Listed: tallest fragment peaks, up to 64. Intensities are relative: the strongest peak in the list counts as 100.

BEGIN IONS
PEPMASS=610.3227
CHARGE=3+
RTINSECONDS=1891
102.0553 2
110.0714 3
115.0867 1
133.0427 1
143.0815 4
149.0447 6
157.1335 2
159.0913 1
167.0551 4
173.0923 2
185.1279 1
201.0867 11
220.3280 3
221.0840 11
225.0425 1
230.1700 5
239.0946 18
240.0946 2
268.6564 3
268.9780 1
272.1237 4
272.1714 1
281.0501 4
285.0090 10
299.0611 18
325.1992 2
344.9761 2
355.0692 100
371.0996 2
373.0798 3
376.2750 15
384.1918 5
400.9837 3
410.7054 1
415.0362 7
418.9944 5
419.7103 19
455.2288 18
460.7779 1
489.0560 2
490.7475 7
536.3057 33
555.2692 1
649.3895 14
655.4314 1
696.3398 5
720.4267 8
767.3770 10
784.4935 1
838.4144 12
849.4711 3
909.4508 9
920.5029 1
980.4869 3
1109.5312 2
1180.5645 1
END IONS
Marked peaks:
* 102.0553 = imm. E
* 133.0427 = imm. C(cam)
* 230.1700 = cleaved tag
* 268.6564 = y2++
* 272.1237 = int(AAE)
* 325.1992 = y3++
* 376.2750 = y1
* 536.3057 = y2
* 649.3895 = y3
* 696.3398 = b4
* 720.4267 = y4
* 767.3770 = b5
* 838.4144 = b6
* 849.4711 = y5
* 909.4508 = b7
* 920.5029 = y6
* 980.4869 = b8
* 1109.5312 = b9
* 1180.5645 = b10
Candidates, best first:
1. [+229.1629]-YTSDAAAAEALC[+57.0215]K[+229.1629]: 99%
Mods: a TMT 6/10/11-plex tag on the N-terminus, carbamidomethylation on C12 and a TMT 6/10/11-plex tag on K13
Monoisotopic mass: 1827.9442 Da
Precursor error: +1.1 ppm
Cleavages seen: 9 of 12
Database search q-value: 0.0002

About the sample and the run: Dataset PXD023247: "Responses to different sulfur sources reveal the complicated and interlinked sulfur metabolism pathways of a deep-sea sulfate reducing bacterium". The sample derives from Oceanidesulfovibrio marinus. Sample conditions: run type: fraction series; strain: CS1; material: cells. Proteolysis: trypsin. The measurements used Q Exactive Plus as the mass spectrometer and HCD for fragmentation.